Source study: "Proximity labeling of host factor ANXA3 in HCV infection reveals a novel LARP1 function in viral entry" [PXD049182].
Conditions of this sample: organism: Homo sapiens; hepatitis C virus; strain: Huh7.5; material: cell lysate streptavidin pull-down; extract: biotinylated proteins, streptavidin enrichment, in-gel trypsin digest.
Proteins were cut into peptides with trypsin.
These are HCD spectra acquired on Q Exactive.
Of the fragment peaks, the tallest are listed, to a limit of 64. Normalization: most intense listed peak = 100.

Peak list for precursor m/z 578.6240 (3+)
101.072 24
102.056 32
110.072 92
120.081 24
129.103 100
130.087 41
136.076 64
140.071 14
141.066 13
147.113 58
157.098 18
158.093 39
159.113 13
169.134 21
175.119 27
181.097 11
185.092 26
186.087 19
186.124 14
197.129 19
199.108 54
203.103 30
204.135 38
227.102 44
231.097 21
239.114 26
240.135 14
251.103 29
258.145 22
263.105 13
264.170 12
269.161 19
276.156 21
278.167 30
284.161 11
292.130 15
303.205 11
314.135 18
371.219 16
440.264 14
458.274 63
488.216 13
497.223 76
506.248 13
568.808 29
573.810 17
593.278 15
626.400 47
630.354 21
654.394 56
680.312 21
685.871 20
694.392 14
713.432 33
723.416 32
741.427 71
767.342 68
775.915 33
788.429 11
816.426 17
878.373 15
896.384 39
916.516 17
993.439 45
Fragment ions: 102.056 (imm. E); 129.103 (y1-18); 130.087 (y1-17); 147.113 (y1); 157.098 (internal-SP-28); 169.134 (internal-PV-28); 181.097 (internal-TP-18); 185.092 (internal-SP); 197.129 (internal-PV); 199.108 (internal-TP); 203.103 (y3^2); 227.102 (internal-PE); 231.097 (internal-TE); 258.145 (y2-18); 269.161 (b5-18^2); 276.156 (y2); 278.167 (b5^2); 284.161 (internal-PVS); 314.135 (internal-SPE); 371.219 (b7^2); 440.264 (b4-18); 458.274 (b4); 488.216 (y9-18^2); 497.223 (y9^2); 506.248 (y4); 593.278 (y5); 626.400 (a6); 654.394 (b6); 680.312 (y6); 713.432 (a7); 723.416 (b7-18); 741.427 (b7); 767.342 (y7); 878.373 (y8-18); 896.384 (y8); 993.439 (y9)
Top candidate: SRLTPVSPESSSTEEK (confidence 0.99)
Chemical formula: C71H120N20O30
Calculated monoisotopic mass: 1732.8479 Da
Error: +1.3 ppm
Intensity explained: 64%
Measured neutral mass: 1732.850 Da
Residues whose order the peaks leave open: S1-T4